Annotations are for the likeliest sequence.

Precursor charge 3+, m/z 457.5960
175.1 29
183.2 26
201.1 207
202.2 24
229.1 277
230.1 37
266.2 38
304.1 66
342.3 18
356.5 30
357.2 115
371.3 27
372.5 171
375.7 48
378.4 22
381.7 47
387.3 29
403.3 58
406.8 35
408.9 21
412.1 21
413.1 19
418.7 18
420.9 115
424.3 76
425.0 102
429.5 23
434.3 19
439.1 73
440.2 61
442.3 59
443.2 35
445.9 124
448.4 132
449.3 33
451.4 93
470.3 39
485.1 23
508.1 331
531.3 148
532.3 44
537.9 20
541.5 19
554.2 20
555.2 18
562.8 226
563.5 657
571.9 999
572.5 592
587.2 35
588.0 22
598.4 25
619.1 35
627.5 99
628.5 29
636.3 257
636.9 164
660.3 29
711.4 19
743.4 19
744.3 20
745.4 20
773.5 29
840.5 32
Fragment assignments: y1 +R (175.1), y2 +E (304.1), y3 +V (403.3), y5 +AG (531.3), y5^2+ (266.2), y6 +E (660.3), y7 +L (773.5), y7^2+ (387.3), y8^2+ +K (451.4), y9^2+ +L (508.1), y10^2+ +Q (571.9), y11^2+ +E (636.3), y11^3+ (425.0), b2 +VE (229.1), b3 +Q (357.2), b4 +L (470.3), b5 +K (598.4), b6 +L (711.4), b7 +E (840.5), b7^2+ (420.9), y10-H2O^2+ (562.8), y11-H2O^2+ (627.5), a2 (201.1), y5 M+1 (532.3)
Suggested sequence: VEQLKLEAGVER
Chance of being right: 99%
PTMs: none
Chemical formula: C59H103N17O20
Mass error: +7.0 ppm
Matched intensity: 54%
Bonds covered: 10 of 11
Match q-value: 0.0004
Neutral mass: 1369.766 Da
Stretches of unproven order: A8-G9

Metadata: The fragmentation method was CID, and the measurements were made on Orbitrap Fusion ETD. Low-resolution MS/MS; allow 0.5 m/z on fragment masses. No biological sample was used; the peptides were synthesised.